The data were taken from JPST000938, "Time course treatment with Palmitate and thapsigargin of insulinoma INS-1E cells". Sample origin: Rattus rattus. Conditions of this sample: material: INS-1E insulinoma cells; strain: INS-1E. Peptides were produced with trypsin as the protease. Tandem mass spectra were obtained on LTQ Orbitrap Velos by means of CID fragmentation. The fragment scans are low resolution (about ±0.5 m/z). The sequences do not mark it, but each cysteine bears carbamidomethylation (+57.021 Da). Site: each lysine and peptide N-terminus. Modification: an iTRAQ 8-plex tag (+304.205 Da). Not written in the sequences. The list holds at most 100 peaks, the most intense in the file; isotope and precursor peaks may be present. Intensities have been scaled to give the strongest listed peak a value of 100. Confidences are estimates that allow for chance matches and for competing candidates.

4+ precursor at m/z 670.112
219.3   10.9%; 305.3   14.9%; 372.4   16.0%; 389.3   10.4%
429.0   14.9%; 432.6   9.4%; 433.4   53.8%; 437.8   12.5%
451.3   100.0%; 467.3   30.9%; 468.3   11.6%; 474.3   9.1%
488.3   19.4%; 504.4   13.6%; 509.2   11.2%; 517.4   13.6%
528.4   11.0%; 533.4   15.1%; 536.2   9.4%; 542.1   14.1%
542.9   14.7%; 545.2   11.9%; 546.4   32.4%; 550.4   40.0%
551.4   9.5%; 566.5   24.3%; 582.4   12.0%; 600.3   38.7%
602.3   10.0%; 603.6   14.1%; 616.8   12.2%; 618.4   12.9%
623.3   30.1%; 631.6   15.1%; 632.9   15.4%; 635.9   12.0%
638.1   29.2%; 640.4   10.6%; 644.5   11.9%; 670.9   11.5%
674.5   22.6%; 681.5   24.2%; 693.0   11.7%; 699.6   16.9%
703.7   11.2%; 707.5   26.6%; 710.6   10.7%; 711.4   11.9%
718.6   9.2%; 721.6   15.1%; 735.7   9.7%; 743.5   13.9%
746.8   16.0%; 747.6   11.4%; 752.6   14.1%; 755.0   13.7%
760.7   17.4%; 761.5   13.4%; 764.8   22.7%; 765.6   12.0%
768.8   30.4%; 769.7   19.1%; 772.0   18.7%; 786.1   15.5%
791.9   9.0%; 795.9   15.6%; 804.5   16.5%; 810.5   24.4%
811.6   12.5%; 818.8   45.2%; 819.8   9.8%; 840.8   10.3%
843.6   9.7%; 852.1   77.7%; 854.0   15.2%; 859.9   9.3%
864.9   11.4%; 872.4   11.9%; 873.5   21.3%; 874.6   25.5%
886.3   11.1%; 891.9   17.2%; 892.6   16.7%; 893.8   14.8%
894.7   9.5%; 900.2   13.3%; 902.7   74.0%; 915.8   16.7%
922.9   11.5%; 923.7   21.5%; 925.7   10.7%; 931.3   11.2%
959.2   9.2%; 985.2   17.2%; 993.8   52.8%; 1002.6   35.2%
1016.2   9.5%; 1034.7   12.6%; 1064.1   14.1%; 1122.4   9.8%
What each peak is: 873.5 [y(8)] | 600.3 [y(11)^2+] | 707.5 [y(13)^2+] | 772.0 [y(14)^2+] | 852.1 [y(15)^2+] | 902.7 [y(16)^2+] | 959.2 [y(17)^2+] | 1002.6 [y(18)^2+] | 433.4 [b(1)] | 546.4 [b(2)] | 674.5 [b(3)] | 874.6 [b(5)] | 768.8 [b(11)^2+] | 528.4 [b(2)-18] | 743.5 [b(4)-18]
Proposed sequence: QIQSLTCEVDGLRGTNEALLR
Match confidence: very strong
Calculated mass: 2676.4172 Da | Backbone bonds with an ion: 11 of 20 | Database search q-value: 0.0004 | Residues the ladder does not order: V9-D10, L12-R13, G14-R21